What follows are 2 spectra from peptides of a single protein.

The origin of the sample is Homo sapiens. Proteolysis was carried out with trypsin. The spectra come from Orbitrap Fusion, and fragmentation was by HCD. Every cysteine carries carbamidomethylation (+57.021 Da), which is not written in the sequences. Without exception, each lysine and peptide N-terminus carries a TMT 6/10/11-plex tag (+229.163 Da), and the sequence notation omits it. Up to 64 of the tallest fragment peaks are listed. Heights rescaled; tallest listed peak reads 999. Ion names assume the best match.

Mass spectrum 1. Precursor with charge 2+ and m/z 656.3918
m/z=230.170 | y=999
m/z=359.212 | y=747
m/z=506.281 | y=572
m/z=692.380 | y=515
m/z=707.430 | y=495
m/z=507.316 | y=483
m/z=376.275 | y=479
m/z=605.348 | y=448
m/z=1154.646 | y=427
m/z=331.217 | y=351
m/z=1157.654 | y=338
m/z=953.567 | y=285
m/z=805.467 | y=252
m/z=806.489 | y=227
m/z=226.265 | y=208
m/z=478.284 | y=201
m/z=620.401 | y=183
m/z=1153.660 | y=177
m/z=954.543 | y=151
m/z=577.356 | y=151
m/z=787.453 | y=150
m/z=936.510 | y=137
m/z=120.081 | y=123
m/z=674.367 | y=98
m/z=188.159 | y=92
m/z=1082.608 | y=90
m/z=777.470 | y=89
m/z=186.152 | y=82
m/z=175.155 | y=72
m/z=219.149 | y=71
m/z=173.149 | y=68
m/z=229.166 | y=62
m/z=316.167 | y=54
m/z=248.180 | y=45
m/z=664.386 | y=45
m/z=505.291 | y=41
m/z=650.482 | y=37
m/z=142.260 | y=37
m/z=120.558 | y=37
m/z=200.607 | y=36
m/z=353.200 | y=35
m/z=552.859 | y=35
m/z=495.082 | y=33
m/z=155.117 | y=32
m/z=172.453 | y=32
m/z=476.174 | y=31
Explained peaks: [(120.081, "F immonium"), (230.170, "whole tag"), (331.217, "a1"), (359.212, "b1"), (376.275, "y1"), (478.284, "a2"), (506.281, "b2"), (507.316, "y2"), (577.356, "a3"), (605.348, "b3"), (620.401, "y3"), (664.386, "a4"), (674.367, "b4-H2O"), (692.380, "b4"), (707.430, "y4"), (777.470, "a5"), (787.453, "b5-H2O"), (805.467, "b5"), (936.510, "b6"), (953.567, "y6")]
Candidate: EFVSIMK
Confidence: near certain

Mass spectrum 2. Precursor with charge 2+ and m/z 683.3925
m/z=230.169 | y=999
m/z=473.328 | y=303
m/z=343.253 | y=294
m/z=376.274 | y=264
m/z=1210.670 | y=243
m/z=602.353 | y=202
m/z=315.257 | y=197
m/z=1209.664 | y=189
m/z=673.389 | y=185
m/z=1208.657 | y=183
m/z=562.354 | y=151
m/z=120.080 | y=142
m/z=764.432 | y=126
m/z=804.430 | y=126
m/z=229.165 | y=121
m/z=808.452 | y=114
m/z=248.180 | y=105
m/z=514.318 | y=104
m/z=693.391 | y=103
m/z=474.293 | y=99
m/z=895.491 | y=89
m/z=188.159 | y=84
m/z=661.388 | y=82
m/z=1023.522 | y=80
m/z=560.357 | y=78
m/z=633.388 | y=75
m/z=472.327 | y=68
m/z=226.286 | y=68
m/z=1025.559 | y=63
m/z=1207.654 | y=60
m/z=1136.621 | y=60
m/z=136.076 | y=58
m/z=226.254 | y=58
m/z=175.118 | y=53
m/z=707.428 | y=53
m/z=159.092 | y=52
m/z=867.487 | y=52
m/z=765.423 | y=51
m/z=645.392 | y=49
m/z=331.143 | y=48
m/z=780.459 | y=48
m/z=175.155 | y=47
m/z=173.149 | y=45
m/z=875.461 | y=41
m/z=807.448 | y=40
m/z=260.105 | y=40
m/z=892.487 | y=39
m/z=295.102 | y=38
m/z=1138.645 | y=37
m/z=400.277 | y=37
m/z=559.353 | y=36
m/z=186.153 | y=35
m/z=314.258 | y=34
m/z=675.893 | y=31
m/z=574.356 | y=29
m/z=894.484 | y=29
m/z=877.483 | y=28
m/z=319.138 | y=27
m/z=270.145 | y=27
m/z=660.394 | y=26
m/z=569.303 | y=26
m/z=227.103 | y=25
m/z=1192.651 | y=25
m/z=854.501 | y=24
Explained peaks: [(159.092, "W immonium"), (230.169, "whole tag"), (315.257, "a1"), (331.143, "int MQA"), (343.253, "b1"), (376.274, "y1"), (474.293, "b2"), (562.354, "y2"), (574.356, "a3"), (602.353, "b3"), (645.392, "a4"), (673.389, "b4"), (693.391, "y3"), (764.432, "y4"), (804.430, "b5"), (875.461, "y5-NH3"), (892.487, "y5"), (1023.522, "y6")]
Candidate: LMQAMWK
Confidence: near certain

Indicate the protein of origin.
Calcium uptake protein 1, mitochondrial (MICU1, Q9BPX6).

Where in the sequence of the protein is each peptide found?
EFVSIMK (432-438), LMQAMWK (456-462).

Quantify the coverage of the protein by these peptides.
The peptides include 14 of the 476 residues of the protein (3%).